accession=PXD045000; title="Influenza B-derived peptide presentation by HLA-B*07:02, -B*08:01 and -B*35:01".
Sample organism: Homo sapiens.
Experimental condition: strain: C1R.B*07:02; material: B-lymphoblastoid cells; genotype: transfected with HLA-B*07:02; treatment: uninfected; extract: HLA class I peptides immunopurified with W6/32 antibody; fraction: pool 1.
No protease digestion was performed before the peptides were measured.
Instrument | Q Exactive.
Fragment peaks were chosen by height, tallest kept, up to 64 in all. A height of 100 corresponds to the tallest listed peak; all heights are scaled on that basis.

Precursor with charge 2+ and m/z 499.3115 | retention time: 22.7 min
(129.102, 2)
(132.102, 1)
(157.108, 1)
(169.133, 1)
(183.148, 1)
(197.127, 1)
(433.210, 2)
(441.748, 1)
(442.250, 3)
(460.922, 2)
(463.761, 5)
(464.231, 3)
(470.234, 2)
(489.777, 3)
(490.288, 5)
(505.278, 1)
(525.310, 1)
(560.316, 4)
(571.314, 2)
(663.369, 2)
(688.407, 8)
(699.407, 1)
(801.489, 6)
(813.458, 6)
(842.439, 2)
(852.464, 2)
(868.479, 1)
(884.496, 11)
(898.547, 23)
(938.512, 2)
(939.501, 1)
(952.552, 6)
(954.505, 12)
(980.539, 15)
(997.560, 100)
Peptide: VPLKQGRSL
Match probability: 99%
Alternatives: -
Modifications: none
Share of listed intensity explained: 18%
Bond coverage: 5 of 8
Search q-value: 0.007
Residues whose order the peaks leave open: Q5-S8
Peak labels: 132.102 y_1, 560.316 y_5, 688.407 y_6, 801.489 y_7, 898.547 y_8, 197.127 b_2, 169.133 a_2